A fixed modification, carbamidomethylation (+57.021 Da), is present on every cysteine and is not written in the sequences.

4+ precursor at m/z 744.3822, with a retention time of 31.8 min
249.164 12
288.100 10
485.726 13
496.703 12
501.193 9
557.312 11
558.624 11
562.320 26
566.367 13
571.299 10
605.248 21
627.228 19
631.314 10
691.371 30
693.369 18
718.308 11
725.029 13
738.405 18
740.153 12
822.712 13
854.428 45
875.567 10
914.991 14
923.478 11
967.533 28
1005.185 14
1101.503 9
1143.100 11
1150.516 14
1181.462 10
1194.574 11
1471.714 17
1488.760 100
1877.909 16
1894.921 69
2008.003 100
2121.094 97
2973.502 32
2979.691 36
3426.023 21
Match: DGNTLTYYRRPWNVASLIYETKGEK, 60%
Annotated peaks:
- 562.320: y5
- 854.428: y7
- 1877.909: b16-17
- 1894.921: b16
- 2008.003: b17
- 2121.094: b18

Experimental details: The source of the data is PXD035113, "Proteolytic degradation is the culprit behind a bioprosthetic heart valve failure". Species: Homo sapiens. The digest was prepared with trypsin. The spectra were recorded on maXis.